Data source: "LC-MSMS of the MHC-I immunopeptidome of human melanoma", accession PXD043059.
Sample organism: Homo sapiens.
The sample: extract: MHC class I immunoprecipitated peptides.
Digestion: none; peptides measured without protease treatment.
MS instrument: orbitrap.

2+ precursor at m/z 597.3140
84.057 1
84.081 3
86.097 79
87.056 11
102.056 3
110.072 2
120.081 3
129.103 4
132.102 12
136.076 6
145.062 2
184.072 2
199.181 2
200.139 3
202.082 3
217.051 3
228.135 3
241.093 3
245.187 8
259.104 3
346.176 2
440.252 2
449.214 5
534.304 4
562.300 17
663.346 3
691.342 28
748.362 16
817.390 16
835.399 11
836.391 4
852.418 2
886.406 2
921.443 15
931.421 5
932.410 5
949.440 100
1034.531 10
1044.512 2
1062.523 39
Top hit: REYLEGSNLI
Probability: 99%
Other candidates: none
Modified residues: none | Chemical formula: C52H84N14O18 | Theoretical neutral mass: 1192.6088 Da | Error: +3.9 ppm | Explained intensity: 94% | Source protein: SLIT-ROBO Rho GTPase-activating protein 1 (SRGAP1, Q7Z6B7) | Organism: Homo sapiens | Precursor neutral mass: 1192.613 Da
Fragment ions: {"L/I immonium": 86.097, "N immonium": 87.056, "E immonium": 102.056, "y1": 132.102, "Y immonium": 136.076, "internal GS": 145.062, "internal SN-18": 184.072, "internal NL-28": 200.139, "internal SN": 202.082, "internal NL": 228.135, "internal GSN-18": 241.093, "y2": 245.187, "internal GSN": 259.104, "b5^2+": 346.176, "b3": 449.214, "a4": 534.304, "b4": 562.300, "a5": 663.346, "b5": 691.342, "b6": 748.362, "b7-18": 817.390, "b7": 835.399, "a8": 921.443, "b8-18": 931.421, "b8-17": 932.410, "b8": 949.440, "a9": 1034.531, "b9-18": 1044.512, "b9": 1062.523}